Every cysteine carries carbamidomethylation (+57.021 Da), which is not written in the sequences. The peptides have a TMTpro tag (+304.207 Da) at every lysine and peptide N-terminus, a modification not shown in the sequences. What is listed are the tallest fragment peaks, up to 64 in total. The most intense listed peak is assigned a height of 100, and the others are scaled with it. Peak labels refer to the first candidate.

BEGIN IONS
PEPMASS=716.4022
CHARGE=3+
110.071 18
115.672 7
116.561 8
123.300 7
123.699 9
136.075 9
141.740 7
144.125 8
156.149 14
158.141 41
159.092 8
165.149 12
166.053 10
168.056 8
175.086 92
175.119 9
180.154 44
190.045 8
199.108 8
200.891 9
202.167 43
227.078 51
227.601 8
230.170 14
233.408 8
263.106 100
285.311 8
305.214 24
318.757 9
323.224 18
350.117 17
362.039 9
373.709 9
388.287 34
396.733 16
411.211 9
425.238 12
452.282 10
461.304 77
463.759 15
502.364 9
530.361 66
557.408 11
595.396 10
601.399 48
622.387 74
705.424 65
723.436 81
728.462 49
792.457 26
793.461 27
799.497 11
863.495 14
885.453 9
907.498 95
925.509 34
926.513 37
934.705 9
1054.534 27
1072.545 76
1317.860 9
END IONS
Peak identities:
* 159.092 = imm(W)
* 166.053 = y1
* 199.108 = y2-CH4SO
* 263.106 = y2
* 305.214 = intact tag
* 396.733 = y4++
* 452.282 = b1
* 601.399 = internal-APK
* 728.462 = y4-CH4SO
* 792.457 = y4
* 799.497 = y5-CH4SO
* 863.495 = y5
Call: FGVMWM[Oxidation]VIAPKPM[Oxidation] (confidence 0.55); else FGVM[Oxidation]WMVIAPKPM[Oxidation] (confidence 0.35)
These differ only in where the modification sits.
Precursor neutral mass: 2146.185 Da

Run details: Protein digestion was performed with trypsin. Instrument = Orbitrap Exploris 480. Charge deconvolution was applied to those fragments whose charge was readable.